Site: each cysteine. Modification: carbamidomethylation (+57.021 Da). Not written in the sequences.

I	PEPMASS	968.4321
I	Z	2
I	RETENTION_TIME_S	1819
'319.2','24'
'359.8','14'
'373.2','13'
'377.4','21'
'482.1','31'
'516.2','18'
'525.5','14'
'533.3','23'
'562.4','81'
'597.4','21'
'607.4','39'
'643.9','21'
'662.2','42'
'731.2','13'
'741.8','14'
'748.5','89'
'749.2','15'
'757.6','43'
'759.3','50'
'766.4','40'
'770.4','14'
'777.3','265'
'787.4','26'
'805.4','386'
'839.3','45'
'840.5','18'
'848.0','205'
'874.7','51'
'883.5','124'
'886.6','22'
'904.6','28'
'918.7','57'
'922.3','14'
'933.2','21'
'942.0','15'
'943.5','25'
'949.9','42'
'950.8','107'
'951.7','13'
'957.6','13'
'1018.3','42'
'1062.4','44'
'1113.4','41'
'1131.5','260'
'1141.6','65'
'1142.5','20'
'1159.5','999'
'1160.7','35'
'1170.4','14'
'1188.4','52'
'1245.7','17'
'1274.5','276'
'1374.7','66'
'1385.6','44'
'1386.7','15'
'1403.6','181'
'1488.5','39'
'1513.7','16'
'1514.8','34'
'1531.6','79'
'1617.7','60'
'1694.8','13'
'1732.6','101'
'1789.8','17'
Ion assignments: y3 +DGK 319.2, y5 +NE 562.4, y7 +GE 748.5, y8 +G 805.4, y11 +SGL 1062.4, y12 +P 1159.5, y13 +D 1274.5, y14 +E 1403.6, y15 +Q 1531.6, y15^2 766.4, y16^2 +Y 848.0, y17^2 +A 883.5, b5 533.3, b6 +E 662.2, b7 +D 777.3, b10 +PSG 1018.3, b11 +L 1131.5, b12 +G 1188.4, b14 +GE 1374.7, b15 +N 1488.5, b16 +E 1617.7, b17 +D 1732.6, b18 +G 1789.8, y8-18 787.4, y12-18 1141.6, y14-18 1385.6, y15-17 1514.8, b5-17 516.2, b7-18 759.3, b9-18 943.5, b11-18 1113.4, a4 377.4, y12 13C 1160.7, y14-18 13C 1386.7
Best hit: GIAYQEDPSGLGGENEDGK
P(correct): 99%
Molecular formula: C80H122N22O34
Intensity explained: 83%
Cleavages seen: 15 of 18
Measured neutral mass: 1934.850 Da
Residues whose order the peaks leave open: G1-I2, S9-G10, G13-E14

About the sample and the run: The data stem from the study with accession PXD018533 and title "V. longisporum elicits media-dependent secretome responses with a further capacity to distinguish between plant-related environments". Sample: Verticillium longisporum. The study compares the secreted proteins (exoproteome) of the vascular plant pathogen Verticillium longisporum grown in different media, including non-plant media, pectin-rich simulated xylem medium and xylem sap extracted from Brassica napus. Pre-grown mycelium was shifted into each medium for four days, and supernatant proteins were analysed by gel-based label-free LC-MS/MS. The peptides come from proteins digested with trypsin. The instrument was LTQ Orbitrap Velos, and the fragmentation method was CID. Low-resolution MS/MS; allow 0.5 m/z on fragment masses.